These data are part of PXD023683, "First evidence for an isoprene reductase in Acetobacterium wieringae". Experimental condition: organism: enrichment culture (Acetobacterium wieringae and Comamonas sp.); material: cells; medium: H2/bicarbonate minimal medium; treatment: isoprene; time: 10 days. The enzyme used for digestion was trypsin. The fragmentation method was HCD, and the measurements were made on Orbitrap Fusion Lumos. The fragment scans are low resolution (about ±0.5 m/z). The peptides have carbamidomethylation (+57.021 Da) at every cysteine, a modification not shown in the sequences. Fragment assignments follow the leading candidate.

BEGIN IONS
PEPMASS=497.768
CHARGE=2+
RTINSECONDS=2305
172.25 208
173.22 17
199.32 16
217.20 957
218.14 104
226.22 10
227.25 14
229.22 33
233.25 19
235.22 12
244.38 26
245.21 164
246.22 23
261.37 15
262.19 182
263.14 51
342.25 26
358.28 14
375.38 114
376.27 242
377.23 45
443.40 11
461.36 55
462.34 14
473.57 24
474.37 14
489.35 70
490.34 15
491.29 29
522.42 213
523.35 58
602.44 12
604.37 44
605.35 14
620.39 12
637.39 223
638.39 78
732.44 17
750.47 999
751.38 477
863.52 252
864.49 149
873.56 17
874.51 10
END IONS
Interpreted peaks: 262.19: y2, 375.38: y3, 522.42: y4, 637.39: y5, 750.47: y6, 863.52: y7, 245.21: b2, 217.20: a2, 523.35: y4 13C, 638.39: y5 13C, 751.38: y6 13C, 864.49: y7 13C
Ranked matches:
1. MILDFIDK, 0.99
Molecular formula: C46H75N9O13S | Theoretical neutral mass: 993.5205 Da | Share of listed intensity explained: 76% | Measured neutral mass: 993.521 Da | Stretches of unproven order: D7-K8